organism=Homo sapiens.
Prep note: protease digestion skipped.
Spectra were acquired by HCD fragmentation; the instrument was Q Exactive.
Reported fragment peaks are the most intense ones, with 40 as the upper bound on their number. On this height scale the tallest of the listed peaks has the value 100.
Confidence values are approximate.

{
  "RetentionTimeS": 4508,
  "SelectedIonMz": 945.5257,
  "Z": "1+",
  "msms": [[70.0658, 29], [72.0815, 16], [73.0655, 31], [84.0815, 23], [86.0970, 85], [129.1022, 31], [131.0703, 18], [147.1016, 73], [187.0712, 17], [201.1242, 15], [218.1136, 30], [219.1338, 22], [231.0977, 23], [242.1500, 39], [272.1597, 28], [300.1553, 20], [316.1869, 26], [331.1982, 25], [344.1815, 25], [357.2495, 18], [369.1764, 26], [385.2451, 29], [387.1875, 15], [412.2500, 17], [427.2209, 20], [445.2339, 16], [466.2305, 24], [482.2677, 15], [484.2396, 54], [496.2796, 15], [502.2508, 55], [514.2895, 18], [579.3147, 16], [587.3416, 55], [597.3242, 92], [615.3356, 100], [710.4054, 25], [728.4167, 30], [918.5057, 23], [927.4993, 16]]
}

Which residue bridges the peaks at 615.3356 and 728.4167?
Difference 113.0811, in line with leucine or isoleucine (L/I) (residue mass 113.0841).

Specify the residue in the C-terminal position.
Alanine, i.e. A.

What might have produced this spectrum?
TELTGIIQA
P(correct): 99%

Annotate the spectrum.
86.0970: immonium L/I | 218.1136: y2 | 231.0977: b2 | 242.1500: internal IQ | 272.1597: internal LTG | 316.1869: a3 | 331.1982: y3 | 344.1815: b3 | 385.2451: internal LTGI | 427.2209: b4-H2O | 445.2339: b4 | 484.2396: b5-H2O | 502.2508: b5 | 587.3416: a6 | 597.3242: b6-H2O | 615.3356: b6 | 710.4054: b7-H2O | 728.4167: b7

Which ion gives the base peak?
That's b6 at m/z 615.3356, in other words the first 6 residues (TELTGI), charge 1+.

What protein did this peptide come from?
ERI1 exoribonuclease 3 (ERI3, O43414), residues 201 to 209.

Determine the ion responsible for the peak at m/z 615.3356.
Peak at m/z 615.3356, assigned b6: the first 6 residues (TELTGI), charge 1+.

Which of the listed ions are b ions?
b2, b3, b4, b5, b6 and b7.